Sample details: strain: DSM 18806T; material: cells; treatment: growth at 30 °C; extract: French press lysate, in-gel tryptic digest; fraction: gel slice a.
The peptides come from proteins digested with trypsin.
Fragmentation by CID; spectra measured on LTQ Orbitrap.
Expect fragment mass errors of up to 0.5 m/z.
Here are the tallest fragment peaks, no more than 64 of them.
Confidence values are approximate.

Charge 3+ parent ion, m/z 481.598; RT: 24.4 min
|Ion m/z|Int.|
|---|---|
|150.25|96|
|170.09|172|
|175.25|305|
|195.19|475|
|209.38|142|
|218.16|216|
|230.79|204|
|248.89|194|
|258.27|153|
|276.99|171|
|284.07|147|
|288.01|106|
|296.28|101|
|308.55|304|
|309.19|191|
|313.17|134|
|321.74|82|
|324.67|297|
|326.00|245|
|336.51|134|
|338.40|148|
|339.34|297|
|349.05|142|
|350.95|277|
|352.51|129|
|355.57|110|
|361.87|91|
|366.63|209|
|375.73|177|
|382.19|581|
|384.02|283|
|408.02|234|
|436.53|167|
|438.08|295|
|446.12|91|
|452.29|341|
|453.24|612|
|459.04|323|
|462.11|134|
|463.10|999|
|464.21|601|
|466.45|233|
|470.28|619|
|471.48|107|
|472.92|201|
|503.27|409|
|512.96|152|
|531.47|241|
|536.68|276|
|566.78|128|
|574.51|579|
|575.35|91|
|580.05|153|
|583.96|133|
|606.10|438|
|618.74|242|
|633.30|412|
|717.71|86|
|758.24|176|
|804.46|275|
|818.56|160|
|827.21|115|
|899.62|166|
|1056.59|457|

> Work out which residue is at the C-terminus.
R (arginine).

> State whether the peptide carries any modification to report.
No reportable modification.

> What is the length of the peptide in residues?
Peptide length = 12 residues.

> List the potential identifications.
YLIHNGEINTIR
Estimated confidence: very high

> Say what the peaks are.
{"y1": 175.25, "y3 2+": 195.19, "b2": 276.99, "y2": 288.01, "y8 2+": 459.04, "y4": 503.27, "y10 2+": 583.96, "b7": 827.21}

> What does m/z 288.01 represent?
m/z 288.01 is due to y2, that is, the last 2 residues (IR), charge 1+.

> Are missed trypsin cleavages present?
No, none.